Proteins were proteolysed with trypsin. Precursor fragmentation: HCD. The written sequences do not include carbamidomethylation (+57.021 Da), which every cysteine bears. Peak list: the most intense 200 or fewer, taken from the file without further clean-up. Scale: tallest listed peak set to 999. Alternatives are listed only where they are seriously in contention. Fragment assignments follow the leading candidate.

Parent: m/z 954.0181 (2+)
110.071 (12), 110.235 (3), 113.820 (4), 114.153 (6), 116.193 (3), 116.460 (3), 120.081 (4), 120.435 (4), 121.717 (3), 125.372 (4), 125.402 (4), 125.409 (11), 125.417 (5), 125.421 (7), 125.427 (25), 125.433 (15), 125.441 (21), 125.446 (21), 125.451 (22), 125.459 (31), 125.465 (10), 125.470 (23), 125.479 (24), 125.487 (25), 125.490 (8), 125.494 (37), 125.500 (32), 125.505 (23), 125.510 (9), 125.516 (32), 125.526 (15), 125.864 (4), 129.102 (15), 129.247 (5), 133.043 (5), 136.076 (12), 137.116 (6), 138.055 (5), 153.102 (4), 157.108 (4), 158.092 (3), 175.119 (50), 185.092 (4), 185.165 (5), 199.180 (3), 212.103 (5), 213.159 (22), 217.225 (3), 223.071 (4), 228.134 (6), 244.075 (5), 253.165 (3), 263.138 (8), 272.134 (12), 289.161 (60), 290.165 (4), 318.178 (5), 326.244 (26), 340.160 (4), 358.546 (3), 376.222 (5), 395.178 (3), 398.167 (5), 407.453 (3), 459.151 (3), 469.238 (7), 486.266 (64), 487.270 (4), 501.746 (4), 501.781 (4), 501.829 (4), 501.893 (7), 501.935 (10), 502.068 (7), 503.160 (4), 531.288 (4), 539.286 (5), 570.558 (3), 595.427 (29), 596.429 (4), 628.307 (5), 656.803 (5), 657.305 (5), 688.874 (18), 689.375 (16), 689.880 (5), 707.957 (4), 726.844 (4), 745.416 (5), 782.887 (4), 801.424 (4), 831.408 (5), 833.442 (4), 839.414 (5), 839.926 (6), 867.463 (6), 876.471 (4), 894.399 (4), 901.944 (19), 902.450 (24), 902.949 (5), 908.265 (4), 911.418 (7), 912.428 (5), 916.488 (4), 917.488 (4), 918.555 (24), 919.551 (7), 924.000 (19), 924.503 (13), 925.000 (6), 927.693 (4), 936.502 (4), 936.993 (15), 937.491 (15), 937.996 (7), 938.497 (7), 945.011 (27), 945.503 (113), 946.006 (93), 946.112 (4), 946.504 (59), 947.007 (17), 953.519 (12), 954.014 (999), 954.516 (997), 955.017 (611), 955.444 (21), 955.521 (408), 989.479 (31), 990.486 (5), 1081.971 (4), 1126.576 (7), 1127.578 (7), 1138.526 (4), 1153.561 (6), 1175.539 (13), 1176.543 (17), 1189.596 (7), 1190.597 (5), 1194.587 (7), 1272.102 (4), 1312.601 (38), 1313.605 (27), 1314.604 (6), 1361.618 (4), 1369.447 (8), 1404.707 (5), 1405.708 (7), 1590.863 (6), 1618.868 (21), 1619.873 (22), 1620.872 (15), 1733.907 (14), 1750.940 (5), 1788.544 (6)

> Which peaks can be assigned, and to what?
m/z 175.12: y1 +R
m/z 289.16: y2 +N
m/z 531.29: y4 +LE
m/z 831.41: y6 +WN
m/z 902.45: y7 +A
m/z 989.48: y8 +S
m/z 1175.54: y10 +GE
m/z 1312.60: y11 +H
m/z 656.80: y11++
m/z 213.16: b2 +LV
m/z 326.24: b3 +L
m/z 595.43: b5 +IR
m/z 918.56: b8 +HGE
m/z 688.87: b12++
m/z 745.42: b13++ +L
m/z 1618.87: b14 +E
m/z 157.11: y1-H2O
m/z 158.09: y1-NH3
m/z 272.13: y2-NH3
m/z 628.31: y5-NH3
m/z 782.89: y13-NH3++
m/z 801.42: b14-NH3++
m/z 185.17: a2
m/z 1590.86: a14
m/z 945.01: parent-H2O++
m/z 945.50: parent-NH3++
m/z 954.01: parent++
m/z 228.13: int(NL)
m/z 110.07: immonium H
m/z 290.17: y2 iso1
m/z 596.43: b5 iso1
m/z 657.31: y11++ iso1
m/z 689.38: b12++ iso1
m/z 689.88: b12++ iso2
m/z 919.55: b8 iso1
m/z 946.01: parent-NH3++ iso1
m/z 946.50: parent-NH3++ iso2
m/z 947.01: parent-NH3++ iso3
m/z 954.52: parent++ iso1
m/z 955.02: parent++ iso2
m/z 955.52: parent++ iso3
m/z 990.49: y8 iso1
m/z 1176.54: y10 iso1
m/z 1313.61: y11 iso1
m/z 1314.60: y11 iso2
m/z 1619.87: b14 iso1
m/z 1620.87: b14 iso2

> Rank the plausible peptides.
LVLIRHGESAWNLENR
Probability: 0.99

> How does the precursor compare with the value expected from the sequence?
That is an error of +2.3 ppm, since the calculated m/z is 954.0159.

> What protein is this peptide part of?
Phosphoglycerate mutase 1 (PGAM1, P18669), residues 6 to 21.

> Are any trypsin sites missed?
1 skipped, after R5.